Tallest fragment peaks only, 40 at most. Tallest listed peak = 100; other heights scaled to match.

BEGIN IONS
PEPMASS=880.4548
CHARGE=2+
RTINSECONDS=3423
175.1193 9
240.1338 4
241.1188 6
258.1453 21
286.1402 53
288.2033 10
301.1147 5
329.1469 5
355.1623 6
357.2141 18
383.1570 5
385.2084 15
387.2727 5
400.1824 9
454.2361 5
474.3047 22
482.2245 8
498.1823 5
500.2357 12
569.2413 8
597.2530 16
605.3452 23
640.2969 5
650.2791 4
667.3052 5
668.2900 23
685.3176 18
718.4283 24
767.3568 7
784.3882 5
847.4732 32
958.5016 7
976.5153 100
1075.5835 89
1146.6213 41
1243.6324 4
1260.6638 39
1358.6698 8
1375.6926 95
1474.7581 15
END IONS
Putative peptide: N(deam)GLVDNAVEELMSVLR
Match probability: 98%
Alternatives: nothing close
Modifications: deamidation on N1; Protein: Adenylate kinase (adkA, Q6LYG0); Species: Methanococcus maripaludis; Precursor neutral mass: 1758.895 Da; Stretches of unproven order: N1-L3
Marked peaks:
ion	m/z
y8	976.5153
y12	1375.6926
y9	1075.5835
b3	286.1402
y10	1146.6213
y11	1260.6638
y7	847.4732
y6	718.4283
y5	605.3452
b7-NH3	668.2900
y4	474.3047
a3	258.1453
b7	685.3176
a4	357.2141
b6-NH3	597.2530
b4	385.2084
y13	1474.7581
b5	500.2357
y2	288.2033
internal-VDNA	400.1824
y1	175.1193
y12-NH3	1358.6698
b5-H2O	482.2245
y8-H2O	958.5016
b8-NH3	767.3568
internal-DNA	301.1147
y3	387.2727
b7-H2O	667.3052
b8	784.3882
internal-VDN	329.1469
y11-NH3	1243.6324

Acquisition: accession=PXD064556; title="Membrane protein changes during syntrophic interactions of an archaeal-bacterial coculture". Organisms in this study: Nitratidesulfovibrio vulgaris str. Hildenborough and Methanococcus maripaludis S2. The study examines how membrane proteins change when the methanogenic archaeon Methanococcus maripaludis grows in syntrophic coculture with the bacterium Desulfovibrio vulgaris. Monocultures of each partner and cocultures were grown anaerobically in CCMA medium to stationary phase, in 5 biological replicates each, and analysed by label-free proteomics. Digestion was done with trypsin. The mass spectrometer used was Orbitrap Exploris 480, with HCD as the fragmentation method.